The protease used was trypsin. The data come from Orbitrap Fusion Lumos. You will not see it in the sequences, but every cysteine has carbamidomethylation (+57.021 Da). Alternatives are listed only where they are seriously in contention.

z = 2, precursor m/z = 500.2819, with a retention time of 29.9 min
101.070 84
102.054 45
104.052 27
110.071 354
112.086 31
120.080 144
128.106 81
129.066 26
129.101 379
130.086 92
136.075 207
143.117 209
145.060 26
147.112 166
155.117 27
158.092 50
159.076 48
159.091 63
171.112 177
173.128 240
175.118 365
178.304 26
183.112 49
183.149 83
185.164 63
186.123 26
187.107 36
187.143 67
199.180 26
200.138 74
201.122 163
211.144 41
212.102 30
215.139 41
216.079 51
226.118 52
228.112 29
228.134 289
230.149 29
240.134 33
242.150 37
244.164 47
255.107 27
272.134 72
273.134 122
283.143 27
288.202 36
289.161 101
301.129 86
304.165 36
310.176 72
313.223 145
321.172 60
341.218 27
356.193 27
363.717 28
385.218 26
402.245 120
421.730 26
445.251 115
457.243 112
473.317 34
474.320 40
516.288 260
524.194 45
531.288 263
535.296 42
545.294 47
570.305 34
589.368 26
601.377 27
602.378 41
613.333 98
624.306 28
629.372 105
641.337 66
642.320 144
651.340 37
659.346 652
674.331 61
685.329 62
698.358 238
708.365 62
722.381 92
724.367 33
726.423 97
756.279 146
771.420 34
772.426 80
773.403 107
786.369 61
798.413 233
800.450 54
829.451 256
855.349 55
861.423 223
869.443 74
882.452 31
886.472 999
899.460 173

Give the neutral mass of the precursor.
M = (m/z − 1.00728) × 2 = 998.549 Da.

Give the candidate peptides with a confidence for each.
  IGGIQEINR 0.99

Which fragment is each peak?
101.070 Q immonium | 102.054 E immonium | 112.086 R-17 immonium | 143.117 a2 | 158.092 y1-17 | 171.112 b2 | 175.118 y1 | 200.138 a3 | 228.134 b3 | 272.134 y2-17 | 289.161 y2 | 313.223 a4 | 321.172 y5-18^2 | 341.218 b4 | 356.193 internal GGIQ | 385.218 y3-17 | 402.245 y3 | 531.288 y4 | 641.337 y5-18 | 642.320 y5-17 | 659.346 y5 | 772.426 y6 | 829.451 y7 | 869.443 y8-17 | 886.472 y8